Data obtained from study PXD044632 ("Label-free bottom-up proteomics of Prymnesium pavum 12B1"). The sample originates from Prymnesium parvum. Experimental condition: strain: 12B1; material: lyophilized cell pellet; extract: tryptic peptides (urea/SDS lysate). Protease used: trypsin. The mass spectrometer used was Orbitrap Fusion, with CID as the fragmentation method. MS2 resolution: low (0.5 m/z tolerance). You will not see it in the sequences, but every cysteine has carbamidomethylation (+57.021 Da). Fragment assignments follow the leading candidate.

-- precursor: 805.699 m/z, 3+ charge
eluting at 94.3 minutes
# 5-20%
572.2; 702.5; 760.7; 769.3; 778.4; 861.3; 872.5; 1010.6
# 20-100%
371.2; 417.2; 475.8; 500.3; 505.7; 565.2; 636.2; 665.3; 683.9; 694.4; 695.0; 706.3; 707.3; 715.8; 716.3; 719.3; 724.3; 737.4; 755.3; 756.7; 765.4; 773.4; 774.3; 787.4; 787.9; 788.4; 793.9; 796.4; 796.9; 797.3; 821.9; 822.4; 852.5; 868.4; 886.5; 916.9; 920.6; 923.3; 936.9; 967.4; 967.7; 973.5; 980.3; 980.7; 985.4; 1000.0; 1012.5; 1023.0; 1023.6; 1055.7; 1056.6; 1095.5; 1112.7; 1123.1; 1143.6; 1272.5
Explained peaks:
- y4, 565.2
- y5, 636.2
- y6, 737.4
- y7, 923.3
- y8, 980.3
- y11^2, 665.3
- y12^2, 715.8
- y13^2, 765.4
- y14^2, 821.9
- y17^2, 1000.0
- b4, 417.2
- b7, 773.4
- b8, 886.5
- b9, 985.4
- y6-H2O, 719.3
- b7-H2O, 755.3
- b8-H2O, 868.4
- b17-H2O^2, 916.9
- b11^2 or y9^2, 572.2
- y9 or b11, 1143.6
- y10 or b12, 1272.5
- b7+i, 774.3
Top hit: ISESPCVLVTGEYGWTANM(+15.99)ER
Estimated confidence: 0.99
PTMs: oxidation on M19; Molecular formula: C103H159N27O36S2; Monoisotopic mass: 2414.0882 Da; Explained intensity: 45%; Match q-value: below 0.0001